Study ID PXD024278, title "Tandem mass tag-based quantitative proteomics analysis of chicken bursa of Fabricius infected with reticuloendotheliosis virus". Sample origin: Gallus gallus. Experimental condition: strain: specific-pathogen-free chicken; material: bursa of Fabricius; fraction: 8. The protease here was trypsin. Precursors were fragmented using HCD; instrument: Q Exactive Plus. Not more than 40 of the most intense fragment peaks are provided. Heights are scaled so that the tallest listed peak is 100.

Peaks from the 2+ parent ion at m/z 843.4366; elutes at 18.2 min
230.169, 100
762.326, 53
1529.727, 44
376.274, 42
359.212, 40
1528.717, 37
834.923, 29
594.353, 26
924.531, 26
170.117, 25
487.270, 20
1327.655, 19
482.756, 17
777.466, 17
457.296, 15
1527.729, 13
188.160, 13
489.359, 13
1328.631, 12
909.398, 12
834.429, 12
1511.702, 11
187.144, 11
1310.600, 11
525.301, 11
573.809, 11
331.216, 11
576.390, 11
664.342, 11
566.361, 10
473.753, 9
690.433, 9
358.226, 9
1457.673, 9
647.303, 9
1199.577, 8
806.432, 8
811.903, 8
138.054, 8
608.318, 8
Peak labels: 376.274 = y1 +K(+229.16); 489.359 = y2 +L; 576.390 = y3 +S; 690.433 = y4 +N; 777.466 = y5 +S; 924.531 = y6 +F; 1199.577 = y8 +C(+57.02)D; 1327.655 = y9 +Q; 359.212 = b1 +(+229.16)-E; 487.270 = b2 +Q; 647.303 = b3 +C(+57.02); 762.326 = b4 +D; 909.398 = b5 +F; 1310.600 = b9; 331.216 = a1; 834.429 = precursor-18^2; 834.923 = precursor-17^2; 230.169 = cleaved tag
Likeliest peptide: (+229.16)-EQC(+57.02)DFSNSLK(+229.16), 0.90
Chemical formula: C66[13C]8H118N16[15N]2O24S
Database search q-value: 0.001
Protein's organism: Gallus gallus
Residues whose order the peaks leave open: none